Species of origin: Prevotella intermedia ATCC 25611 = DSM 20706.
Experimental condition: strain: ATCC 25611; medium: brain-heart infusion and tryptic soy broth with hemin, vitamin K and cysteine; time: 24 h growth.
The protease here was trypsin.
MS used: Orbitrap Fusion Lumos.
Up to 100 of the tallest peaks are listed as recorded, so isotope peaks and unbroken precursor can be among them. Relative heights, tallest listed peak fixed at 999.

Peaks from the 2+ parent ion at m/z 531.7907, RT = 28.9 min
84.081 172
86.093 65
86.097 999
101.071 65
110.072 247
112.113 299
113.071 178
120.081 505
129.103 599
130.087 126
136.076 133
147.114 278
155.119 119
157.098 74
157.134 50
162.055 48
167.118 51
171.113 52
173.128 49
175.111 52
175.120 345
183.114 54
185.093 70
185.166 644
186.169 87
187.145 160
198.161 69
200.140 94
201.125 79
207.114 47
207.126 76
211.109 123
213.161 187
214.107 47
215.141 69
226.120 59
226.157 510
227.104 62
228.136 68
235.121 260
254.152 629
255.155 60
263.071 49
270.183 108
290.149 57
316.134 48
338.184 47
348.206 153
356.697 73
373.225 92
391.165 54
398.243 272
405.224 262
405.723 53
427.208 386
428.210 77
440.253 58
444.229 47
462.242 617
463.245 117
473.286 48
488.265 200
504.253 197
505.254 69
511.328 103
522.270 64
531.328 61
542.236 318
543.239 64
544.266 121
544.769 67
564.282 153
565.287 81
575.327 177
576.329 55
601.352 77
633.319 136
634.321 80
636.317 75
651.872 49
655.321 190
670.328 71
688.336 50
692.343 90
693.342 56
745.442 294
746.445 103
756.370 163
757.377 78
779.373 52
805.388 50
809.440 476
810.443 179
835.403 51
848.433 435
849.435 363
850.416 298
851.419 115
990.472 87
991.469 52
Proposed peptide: [+26.0157]-INPHIPAM[+15.9949]K
Confidence: probable
Competing matches: nothing close
Theoretical neutral mass: 1061.5692 Da; Error: -2.2 ppm; Intensity explained: 46%; Protein match: 2-C-methyl-D-erythritol 2,4-cyclodiphosphate synthase (ispF, A0A1P8JMJ6); Residues: 106-114; Protein's organism: Prevotella intermedia
What each peak is:
- y1, 147.114
- y4, 462.242
- y5, 575.327
- y6^2, 356.697
- y7, 809.440
- y7^2, 405.224
- b2, 254.152
- b4, 488.265
- b5, 601.352
- y1-H2O, 129.103
- y1-NH3, 130.087
- y4-CH4SO, 398.243
- y4-H2O, 444.229
- y5-CH4SO, 511.328
- y7-CH4SO, 745.442
- y7-CH4SO^2, 373.225
- a1, 112.113
- a2, 226.157
- PAM[+15.9949] internal, 316.134
- PHI internal, 348.206
- Imm-K-NH3, 84.081
- Imm-L/I, 86.097
- Imm-H, 110.072
- b2 M+1, 255.155
- y7^2 M+1, 405.723
- y4 M+1, 463.245
- y5 M+1, 576.329
- y7-CH4SO M+1, 746.445
- y7 M+1, 810.443